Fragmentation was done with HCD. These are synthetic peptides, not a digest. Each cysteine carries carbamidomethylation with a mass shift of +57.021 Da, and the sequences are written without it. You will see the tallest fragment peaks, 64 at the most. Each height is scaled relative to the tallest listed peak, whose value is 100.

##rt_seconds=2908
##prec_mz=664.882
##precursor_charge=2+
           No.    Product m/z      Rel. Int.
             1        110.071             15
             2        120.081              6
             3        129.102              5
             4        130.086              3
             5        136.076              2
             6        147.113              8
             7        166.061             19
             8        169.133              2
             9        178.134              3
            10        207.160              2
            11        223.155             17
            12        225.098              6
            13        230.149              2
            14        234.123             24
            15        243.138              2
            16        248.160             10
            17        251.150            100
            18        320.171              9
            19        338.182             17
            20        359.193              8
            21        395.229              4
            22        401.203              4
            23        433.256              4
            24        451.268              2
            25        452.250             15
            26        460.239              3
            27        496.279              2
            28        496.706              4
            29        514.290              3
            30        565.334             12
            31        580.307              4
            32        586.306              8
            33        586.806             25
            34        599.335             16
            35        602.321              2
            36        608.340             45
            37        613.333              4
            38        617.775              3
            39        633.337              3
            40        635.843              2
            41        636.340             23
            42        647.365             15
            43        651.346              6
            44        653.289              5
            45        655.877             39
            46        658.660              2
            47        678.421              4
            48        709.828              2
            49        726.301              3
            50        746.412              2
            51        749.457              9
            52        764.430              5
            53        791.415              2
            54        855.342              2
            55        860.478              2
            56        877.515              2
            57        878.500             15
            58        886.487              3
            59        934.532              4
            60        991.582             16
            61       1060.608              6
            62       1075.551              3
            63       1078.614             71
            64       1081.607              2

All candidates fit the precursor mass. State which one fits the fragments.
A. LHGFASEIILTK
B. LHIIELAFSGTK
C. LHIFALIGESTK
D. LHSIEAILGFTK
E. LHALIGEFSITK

Answer: D
Looking at matched b and y ions, we get 6 for A, 6 for B, 6 for C, 20 for D and 6 for E.

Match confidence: 99%
Ion assignments:
mz,ion
147.11,y1
248.16,y2
395.23,y3
452.25,y4
565.33,y5
678.42,y6
749.46,y7
878.50,y8
991.58,y9
1078.61,y10
608.34,y11++
251.15,b2
338.18,b3
451.27,b4
580.31,b5
651.35,b6
764.43,b7
877.52,b8
934.53,b9
1081.61,b10
129.10,y1-H2O
130.09,y1-NH3
230.15,y2-H2O
1060.61,y10-H2O
599.34,y11-H2O++
320.17,b3-H2O
433.26,b4-H2O
633.34,b6-H2O
746.41,b7-H2O
223.16,a2
655.88,precursor-H2O++
225.10,internal-HS
401.20,internal-SIEA
110.07,immonium H
120.08,immonium F